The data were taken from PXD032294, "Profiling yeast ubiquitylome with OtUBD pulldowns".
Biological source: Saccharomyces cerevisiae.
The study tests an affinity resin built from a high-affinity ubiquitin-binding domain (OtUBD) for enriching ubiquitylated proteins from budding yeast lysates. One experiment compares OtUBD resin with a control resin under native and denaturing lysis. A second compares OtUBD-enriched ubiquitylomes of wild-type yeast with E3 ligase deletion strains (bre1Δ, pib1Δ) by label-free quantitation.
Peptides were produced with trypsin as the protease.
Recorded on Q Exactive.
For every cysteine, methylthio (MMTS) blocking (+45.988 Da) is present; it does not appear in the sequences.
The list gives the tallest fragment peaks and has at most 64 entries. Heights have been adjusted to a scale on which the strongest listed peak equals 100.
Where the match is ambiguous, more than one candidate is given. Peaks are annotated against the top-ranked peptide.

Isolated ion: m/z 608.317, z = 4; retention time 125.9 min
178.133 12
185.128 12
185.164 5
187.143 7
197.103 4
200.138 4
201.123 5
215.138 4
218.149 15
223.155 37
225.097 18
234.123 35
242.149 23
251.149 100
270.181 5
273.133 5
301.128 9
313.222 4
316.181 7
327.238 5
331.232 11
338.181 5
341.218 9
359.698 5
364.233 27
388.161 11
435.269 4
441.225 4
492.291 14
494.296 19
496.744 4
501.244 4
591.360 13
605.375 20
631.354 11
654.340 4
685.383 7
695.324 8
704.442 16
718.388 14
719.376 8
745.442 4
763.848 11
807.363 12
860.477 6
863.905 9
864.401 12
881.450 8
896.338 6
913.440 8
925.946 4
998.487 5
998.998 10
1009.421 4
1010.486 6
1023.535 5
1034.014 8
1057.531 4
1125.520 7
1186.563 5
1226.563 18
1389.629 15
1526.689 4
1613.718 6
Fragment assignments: y2 +AK 218.149, y3 +L 331.232, y4 +Y 494.296, y5 +H 631.354, y5^2+ 316.181, y6 +S 718.388, y6^2+ 359.698, y7 +Y 881.450, y7^2+ 441.225, y8 +E 1010.486, y9 +D 1125.520, y10 +T 1226.563, y11 +Y 1389.629, y11^2+ 695.324, y12 +H 1526.689, y12^2+ 763.848, y13 +S 1613.718, y13^2+ 807.363, y14^2+ +I 863.905, y15^2+ +V 913.440, y17^2+ +GL 998.487, y18^2+ +A 1034.014, b2 +IH 251.149, b3 +I 364.233, b4 +A 435.269, b5 +G 492.291, b6 +L 605.375, b7 +V 704.442, y2-18 200.138, y2-17 201.123, y3-18 313.222, y8-18^2+ 496.744, a2 223.155, internal IA 185.128, internal SH-28 197.103, internal SH 225.097, internal IAG 242.149, internal GLV 270.181, internal HY-28 273.133, internal HY 301.128, internal ISH 338.181, internal AGLV 341.218, internal SHY 388.161, internal ISHY 501.244, y14^2+ isotope 864.401
Peptide candidates:
1. IHIAGLVISHYTDEYSHYLAK (prob. 0.99)
Modified residues: none; Elemental formula: C113H168N28O32; Monoisotopic mass: 2429.2379 Da; Bond coverage: 18 of 20; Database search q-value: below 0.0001; Protein's organism: Saccharomyces cerevisiae